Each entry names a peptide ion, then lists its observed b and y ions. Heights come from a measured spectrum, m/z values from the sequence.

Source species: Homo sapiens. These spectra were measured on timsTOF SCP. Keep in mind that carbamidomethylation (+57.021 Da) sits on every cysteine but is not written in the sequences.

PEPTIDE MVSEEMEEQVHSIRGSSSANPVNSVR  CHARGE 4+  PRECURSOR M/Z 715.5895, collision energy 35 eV
- 447.191=73.44 b4
- 475.262=81.40 y4
- 671.383=100.00 y6
- 834.432=47.78 y16 2+
- 883.966=41.60 y17 2+
- 1012.517=35.40 y19 2+
- 1030.528=28.32 y10
- 1037.962=36.28 b19 2+
- 1094.984=24.78 b20 2+

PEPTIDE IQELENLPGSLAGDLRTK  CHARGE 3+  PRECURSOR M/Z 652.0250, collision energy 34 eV
- 242.150=61.82 b2
- 371.193=68.07 b3
- 404.262=22.22 y3
- 437.261=43.75 y8 2+
- 517.346=100.00 y4
- 557.814=14.59 y11 2+
- 613.319=39.58 b5
- 614.356=60.40 y12 2+
- 671.378=70.85 y13 2+
- 689.394=87.50 y6
- 727.362=61.82 b6
- 735.899=54.15 y14 2+
- 760.431=61.13 y7
- 792.441=26.39 y15 2+
- 840.446=16.66 b7
- 856.963=20.84 y16 2+
- 873.515=29.17 y8
- 920.992=16.66 y17 2+
- 994.520=13.20 b9
- 1017.569=18.05 y10
- 1114.621=22.91 y11
- 1227.706=25.68 y12

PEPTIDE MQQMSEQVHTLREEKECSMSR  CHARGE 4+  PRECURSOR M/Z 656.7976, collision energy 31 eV
- 260.106=48.02 b2
- 388.165=19.69 b3
- 393.191=33.08 y3
- 480.223=34.64 y4
- 519.205=20.47 b4
- 578.242=60.64 y9 2+
- 606.237=21.26 b5
- 640.254=57.47 y5
- 656.293=12.60 y10 2+
- 657.302=62.99 b11 2+
- 712.835=100.00 y11 2+
- 735.280=28.34 b6
- 763.359=59.86 y12 2+
- 769.297=25.20 y6
- 831.888=47.24 y13 2+
- 864.396=29.93 b14 2+
- 881.422=37.79 y14 2+
- 897.392=29.13 y7
- 945.451=17.32 y15 2+

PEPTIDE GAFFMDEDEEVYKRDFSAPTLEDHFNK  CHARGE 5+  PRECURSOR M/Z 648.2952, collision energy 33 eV
- 261.156=54.88 y2
- 276.134=50.00 b3
- 408.224=64.70 y3
- 502.246=50.98 y8 2+
- 545.283=57.86 y4
- 550.772=100.00 y9 2+
- 554.243=65.67 b5
- 586.291=76.46 y10 2+
- 629.807=58.84 y11 2+
- 660.310=70.61 y5
- 703.341=66.65 y12 2+
- 781.329=33.33 b13 2+
- 789.353=62.74 y6
- 838.905=58.84 y14 2+
- 902.437=39.21 y7
- 902.952=62.74 y15 2+
- 984.484=49.02 y16 2+
- 1003.484=48.05 y8
- 1034.018=45.09 y17 2+
- 1100.537=46.07 y9
- 1258.606=10.78 y11

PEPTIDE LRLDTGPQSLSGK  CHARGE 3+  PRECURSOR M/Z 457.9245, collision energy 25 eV
- 270.192=30.49 b2
- 291.166=65.87 y3
- 328.690=81.69 b6 2+
- 358.701=91.46 y7 2+
- 377.216=32.93 b7 2+
- 383.277=79.25 b3
- 404.250=69.53 y4
- 484.762=40.23 b9 2+
- 491.282=71.97 y5
- 498.303=10.97 b4
- 599.351=89.01 b5
- 619.341=42.68 y6
- 629.841=87.79 y12 2+
- 656.373=85.35 b6
- 716.394=36.60 y7
- 773.415=100.00 y8